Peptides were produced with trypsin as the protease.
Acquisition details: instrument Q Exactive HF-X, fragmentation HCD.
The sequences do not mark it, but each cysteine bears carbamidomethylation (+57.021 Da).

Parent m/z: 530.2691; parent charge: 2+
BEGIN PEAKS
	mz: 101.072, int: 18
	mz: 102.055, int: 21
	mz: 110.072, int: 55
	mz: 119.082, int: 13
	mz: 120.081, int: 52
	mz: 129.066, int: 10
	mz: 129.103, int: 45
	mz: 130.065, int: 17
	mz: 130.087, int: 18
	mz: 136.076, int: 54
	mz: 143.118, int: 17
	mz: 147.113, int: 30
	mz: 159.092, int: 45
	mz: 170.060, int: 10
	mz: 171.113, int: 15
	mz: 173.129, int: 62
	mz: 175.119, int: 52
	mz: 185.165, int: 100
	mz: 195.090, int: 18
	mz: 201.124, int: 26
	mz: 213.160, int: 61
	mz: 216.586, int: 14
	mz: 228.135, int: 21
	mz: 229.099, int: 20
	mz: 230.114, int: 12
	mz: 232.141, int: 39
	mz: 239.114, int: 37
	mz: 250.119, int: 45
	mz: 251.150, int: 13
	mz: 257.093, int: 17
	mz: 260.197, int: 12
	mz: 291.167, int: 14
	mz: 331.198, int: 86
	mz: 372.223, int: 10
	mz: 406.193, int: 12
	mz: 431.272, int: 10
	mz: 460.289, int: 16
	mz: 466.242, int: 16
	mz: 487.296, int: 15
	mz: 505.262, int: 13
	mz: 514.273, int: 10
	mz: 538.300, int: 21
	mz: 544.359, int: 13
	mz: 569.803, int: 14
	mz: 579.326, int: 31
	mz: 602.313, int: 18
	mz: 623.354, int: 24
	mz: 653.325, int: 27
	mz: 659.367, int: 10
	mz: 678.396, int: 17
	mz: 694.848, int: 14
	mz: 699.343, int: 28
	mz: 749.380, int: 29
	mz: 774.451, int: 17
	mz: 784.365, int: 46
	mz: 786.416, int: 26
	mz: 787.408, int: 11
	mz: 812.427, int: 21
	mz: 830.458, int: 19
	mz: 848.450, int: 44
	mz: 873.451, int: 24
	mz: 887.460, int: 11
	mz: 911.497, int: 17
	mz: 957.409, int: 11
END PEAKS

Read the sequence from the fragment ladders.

The neutral mass is 1058.524 Da for the 2+ precursor at m/z 530.2691.

The y series goes from the C-terminus, and its starting value is water plus a proton (19.018):
y1 175.119: +156.101 = R
y(n) 460.289: +285.170 = a gap, not read here
y(n) 623.354: +163.065 = Y
y(n) 786.416: +163.062 = Y
y(n) 873.451: +87.035 = S
MH+ minus the last y ion: 186.08 = W

The steps fix WSYY<gap 285.170>R, where a mass stands for residues that they leave open.

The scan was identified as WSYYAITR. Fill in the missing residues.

285.170 Da is AIT, whose residues add up to 285.169.
Peptide mass: 1058.519 Da (calculated).

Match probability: 99%
Fragment matches: immonium Y 136.076; immonium W 159.092; y1 175.119; y3-NH3 372.223; y4 460.289; y5 623.354; b6 784.365; y6 786.416; y7 873.451